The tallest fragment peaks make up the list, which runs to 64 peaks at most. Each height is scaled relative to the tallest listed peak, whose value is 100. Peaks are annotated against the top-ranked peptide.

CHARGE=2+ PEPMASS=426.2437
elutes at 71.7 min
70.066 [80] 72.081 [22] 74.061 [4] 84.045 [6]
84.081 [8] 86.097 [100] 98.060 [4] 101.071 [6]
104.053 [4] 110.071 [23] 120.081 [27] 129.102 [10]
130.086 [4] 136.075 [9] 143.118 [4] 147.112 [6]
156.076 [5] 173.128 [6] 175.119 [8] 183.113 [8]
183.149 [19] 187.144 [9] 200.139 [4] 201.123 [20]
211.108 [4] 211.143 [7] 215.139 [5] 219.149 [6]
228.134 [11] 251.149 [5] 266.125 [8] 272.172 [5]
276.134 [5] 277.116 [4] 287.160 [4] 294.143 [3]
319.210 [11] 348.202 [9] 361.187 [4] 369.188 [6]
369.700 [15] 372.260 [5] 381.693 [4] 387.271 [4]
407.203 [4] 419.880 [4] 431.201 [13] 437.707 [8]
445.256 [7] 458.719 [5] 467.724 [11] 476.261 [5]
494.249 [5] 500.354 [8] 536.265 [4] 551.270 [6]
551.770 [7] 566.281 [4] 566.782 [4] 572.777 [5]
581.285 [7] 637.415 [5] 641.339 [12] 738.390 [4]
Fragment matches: P immonium 70.07; Q-NH3 immonium 84.05; L/I immonium 86.10; Q immonium 101.07; H immonium 110.07; F immonium 120.08; a2 183.15; b2 211.14; internal IH 251.15; internal HQ 266.13; y2-H2O 276.13; y2-NH3 277.12; y2 294.14; internal PIH 348.20; y6-NH3²⁺ 361.19; y6²⁺ 369.70; y3 431.20; internal PPIH 445.26; internal PIHQ 476.26; y5 641.34; y6 738.39
Candidate peptides: {"LPPIHQF": "40%"}
Neutral mass: 850.473 Da

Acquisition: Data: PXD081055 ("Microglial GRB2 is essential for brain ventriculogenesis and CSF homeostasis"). The biological source of the sample is Mus musculus. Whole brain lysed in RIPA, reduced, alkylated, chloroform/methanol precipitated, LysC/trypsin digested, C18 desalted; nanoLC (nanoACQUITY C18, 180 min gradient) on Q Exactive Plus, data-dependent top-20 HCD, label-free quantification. Experimental condition: material: whole brain; genotype: wild type (Grb2 fl/fl control). The proteins had been digested by trypsin. Tandem mass spectra were obtained on Q Exactive Plus by means of HCD fragmentation.